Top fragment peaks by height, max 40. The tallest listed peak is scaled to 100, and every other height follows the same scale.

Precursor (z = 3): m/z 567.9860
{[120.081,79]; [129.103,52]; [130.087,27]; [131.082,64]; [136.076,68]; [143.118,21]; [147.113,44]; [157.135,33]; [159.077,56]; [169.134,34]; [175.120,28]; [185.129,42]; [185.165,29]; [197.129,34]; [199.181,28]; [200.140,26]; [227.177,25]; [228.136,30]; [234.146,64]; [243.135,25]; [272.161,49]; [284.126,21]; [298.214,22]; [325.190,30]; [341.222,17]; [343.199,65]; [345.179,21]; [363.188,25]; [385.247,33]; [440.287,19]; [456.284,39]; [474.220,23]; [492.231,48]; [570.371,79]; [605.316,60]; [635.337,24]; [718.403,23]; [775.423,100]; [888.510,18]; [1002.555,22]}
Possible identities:
* SALAILMNLGLIEESK (0.99)
Mods: none | Elemental formula: C75H132N18O24S | Calculated monoisotopic mass: 1700.9383 Da | Precursor error: -1.2 ppm | Share of listed intensity explained: 69% | Cleavages seen: 13 of 15 | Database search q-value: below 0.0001 | Measured neutral mass: 1700.936 Da | Residues whose order the peaks leave open: S1-A2, L6-M7
Annotated peaks:
  775.423 y7
  343.199 b4
  234.146 y2
  131.082 a2
  605.316 y5
  159.077 b2
  129.103 y1-H2O
  272.161 b3
  492.231 y4
  147.113 y1
  185.129 int. AL
  456.284 b5
  157.135 int. AL-CO
  325.190 b4-H2O
  228.136 int. NL
  199.181 int. IL-CO
  130.087 y1-NH3
  200.140 int. NL-CO
  363.188 y3
  243.135 int. IE
  227.177 int. IL
  718.403 y6
  474.220 y4-H2O
  1002.555 y9
  298.214 int. LAI
  345.179 y3-H2O
  888.510 y8

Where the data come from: Proteins were proteolysed with trypsin. Fragmentation | HCD.